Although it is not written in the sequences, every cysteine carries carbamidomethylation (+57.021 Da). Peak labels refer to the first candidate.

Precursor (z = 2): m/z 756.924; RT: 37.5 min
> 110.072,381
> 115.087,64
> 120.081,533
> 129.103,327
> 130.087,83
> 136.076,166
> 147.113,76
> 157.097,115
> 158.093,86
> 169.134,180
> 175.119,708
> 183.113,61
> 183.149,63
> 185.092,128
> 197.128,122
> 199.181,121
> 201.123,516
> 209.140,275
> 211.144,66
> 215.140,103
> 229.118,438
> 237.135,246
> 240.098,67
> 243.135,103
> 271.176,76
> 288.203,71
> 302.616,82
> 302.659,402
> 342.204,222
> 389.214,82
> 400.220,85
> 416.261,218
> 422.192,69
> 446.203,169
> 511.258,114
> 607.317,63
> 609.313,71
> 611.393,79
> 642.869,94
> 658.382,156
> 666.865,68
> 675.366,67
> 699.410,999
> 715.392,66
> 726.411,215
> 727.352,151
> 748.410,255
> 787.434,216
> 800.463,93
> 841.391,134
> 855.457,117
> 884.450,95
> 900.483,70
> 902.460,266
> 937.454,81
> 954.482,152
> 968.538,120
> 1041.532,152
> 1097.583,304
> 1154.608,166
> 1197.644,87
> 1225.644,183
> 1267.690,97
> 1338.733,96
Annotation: 175.119 [y1 +R], 288.203 [y2 +L], 416.261 [y3 +Q], 658.382 [y5 +LE], 787.434 [y6 +E], 902.460 [y7 +D], 642.869 [y10 2+ +LLR], 699.410 [y11 2+ +I], 229.118 [b2 +DI], 342.204 [b3 +L], 611.393 [b5 +LR], 726.411 [b6 +D], 855.457 [b7 +E], 968.538 [b8 +L], 1097.583 [b9 +E], 1225.644 [b10 +Q], 1338.733 [b11 +L], 158.093 [y1-NH3], 271.176 [y2-NH3], 884.450 [y7-H2O], 1041.532 [y8-NH3], 1154.608 [y9-NH3], 1267.690 [y10-NH3], 201.123 [a2], 1197.644 [a10], 748.410 [precursor-NH3 2+], 215.140 [internal EL-CO], 243.135 [internal EL]
Assignment: DILLRDELEQLR
Assignment confidence: secure
Alternatives: none close
Modifications: none
Bond coverage: 10 of 11
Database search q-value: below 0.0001
Source protein: NADH cytochrome b5 reductase 3 (EmuJ_000865900, A0A068YCN9)
Protein's organism: Echinococcus multilocularis
Neutral mass: 1511.833 Da
Likely also present: HVADLAGNKDVVLPVPSFNVLNGGSHAGNK, 4+, precursor 757.40. Ions: 147.113 [y1], 237.135 [b2], 389.214 [y4], 607.317 [b6], 727.352 [y8], 841.391 [y9], 954.482 [y10]

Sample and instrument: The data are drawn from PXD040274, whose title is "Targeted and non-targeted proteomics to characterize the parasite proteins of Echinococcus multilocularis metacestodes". The sample derives from Echinococcus multilocularis. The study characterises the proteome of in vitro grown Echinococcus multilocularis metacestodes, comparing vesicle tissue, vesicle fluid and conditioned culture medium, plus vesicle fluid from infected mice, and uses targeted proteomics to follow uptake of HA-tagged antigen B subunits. Conditions of this sample: material: metacestode vesicle tissue; method: nanoLC C18, Q Exactive, data-dependent label-free. The protease here was trypsin. Fragmented by HCD.